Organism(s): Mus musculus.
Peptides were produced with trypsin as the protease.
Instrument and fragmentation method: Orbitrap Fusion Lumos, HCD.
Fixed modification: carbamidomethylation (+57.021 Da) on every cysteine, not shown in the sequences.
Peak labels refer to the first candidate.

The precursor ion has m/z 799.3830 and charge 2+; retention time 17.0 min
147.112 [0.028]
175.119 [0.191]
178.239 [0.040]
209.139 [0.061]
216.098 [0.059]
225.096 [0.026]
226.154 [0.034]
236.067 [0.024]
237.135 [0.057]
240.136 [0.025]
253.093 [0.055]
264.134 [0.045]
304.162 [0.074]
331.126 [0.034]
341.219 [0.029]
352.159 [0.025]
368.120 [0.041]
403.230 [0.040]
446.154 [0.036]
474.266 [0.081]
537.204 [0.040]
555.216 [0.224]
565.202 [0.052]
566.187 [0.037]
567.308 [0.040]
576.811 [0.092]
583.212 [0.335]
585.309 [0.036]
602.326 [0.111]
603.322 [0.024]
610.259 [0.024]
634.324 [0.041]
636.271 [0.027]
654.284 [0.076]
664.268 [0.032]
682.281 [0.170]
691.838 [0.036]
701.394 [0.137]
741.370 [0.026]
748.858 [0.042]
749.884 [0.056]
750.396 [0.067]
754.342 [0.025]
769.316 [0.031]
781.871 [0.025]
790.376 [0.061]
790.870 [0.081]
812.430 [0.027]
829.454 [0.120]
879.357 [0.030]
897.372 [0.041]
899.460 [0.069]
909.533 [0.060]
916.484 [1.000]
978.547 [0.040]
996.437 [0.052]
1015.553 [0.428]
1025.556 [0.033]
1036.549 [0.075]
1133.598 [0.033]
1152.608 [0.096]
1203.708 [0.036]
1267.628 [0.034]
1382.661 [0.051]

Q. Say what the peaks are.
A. [(175.119, "y1"), (209.139, "HV-28 internal"), (216.098, "b2"), (225.096, "DH-28 internal"), (237.135, "HV internal"), (253.093, "DH internal"), (304.162, "y2"), (331.126, "b3"), (352.159, "DHV internal"), (368.120, "DDH internal"), (403.230, "y3"), (446.154, "b4"), (474.266, "y4"), (555.216, "a5"), (565.202, "b5-18"), (566.187, "b5-17"), (576.811, "y10(2+)"), (583.212, "b5"), (602.326, "y5"), (634.324, "y11(2+)"), (654.284, "a6"), (664.268, "b6-18"), (682.281, "b6"), (691.838, "y12(2+)"), (701.394, "y6"), (748.858, "y13(2+)"), (769.316, "b7"), (790.376, "precursor-18(2+)"), (790.870, "precursor-17(2+)"), (812.430, "y7-17"), (829.454, "y7"), (879.357, "b8-18"), (897.372, "b8"), (899.460, "y8-17"), (916.484, "y8"), (996.437, "b9"), (1015.553, "y9"), (1152.608, "y10"), (1267.628, "y11"), (1382.661, "y12")]

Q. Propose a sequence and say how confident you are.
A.
- TNDDHVSQVQAVER (very strong, 99%)

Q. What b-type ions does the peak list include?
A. b2, b3, b4, b5, b6, b7, b8 and b9.

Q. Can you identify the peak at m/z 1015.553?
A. The peak at m/z 1015.553 comes from y9, that is, the last 9 residues (VSQVQAVER), charge 1+.